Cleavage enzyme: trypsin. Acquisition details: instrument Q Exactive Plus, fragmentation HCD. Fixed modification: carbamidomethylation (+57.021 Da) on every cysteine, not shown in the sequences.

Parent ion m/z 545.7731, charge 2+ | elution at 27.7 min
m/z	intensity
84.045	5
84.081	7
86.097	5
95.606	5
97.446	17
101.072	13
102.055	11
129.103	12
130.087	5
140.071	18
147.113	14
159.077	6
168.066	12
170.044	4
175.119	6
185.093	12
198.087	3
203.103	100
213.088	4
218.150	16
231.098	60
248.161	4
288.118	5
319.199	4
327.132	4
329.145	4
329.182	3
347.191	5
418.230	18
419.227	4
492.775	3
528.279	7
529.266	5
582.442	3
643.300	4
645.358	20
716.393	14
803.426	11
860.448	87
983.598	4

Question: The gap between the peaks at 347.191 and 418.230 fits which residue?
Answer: The peaks are 71.039 apart, matching alanine (A) with residue mass 71.037.

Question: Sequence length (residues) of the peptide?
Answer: Residues: 11.

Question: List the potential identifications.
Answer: TEGSAVQAEAK (0.99)

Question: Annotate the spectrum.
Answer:
m/z 84.045: Imm-E-H2O
m/z 84.081: Imm-K-NH3
m/z 101.072: Imm-Q
m/z 102.055: Imm-E
m/z 129.103: y1-H2O
m/z 130.087: y1-NH3
m/z 147.113: y1
m/z 159.077: int(SA)
m/z 203.103: a2
m/z 213.088: b2-H2O
m/z 218.150: y2
m/z 231.098: b2
m/z 288.118: b3
m/z 329.145: int(QAE)
m/z 329.182: y3-H2O
m/z 347.191: y3
m/z 418.230: y4
m/z 528.279: y5-H2O
m/z 529.266: y5-NH3
m/z 645.358: y6
m/z 716.393: y7
m/z 803.426: y8
m/z 860.448: y9

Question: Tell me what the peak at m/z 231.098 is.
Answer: m/z 231.098 represents b2, namely the first 2 residues (TE), charge 1+.

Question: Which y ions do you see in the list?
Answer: y1, y2, y3, y4, y6, y7, y8 and y9.

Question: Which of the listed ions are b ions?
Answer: b2 and b3.

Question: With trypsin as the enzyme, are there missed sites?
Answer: Missed sites: 0.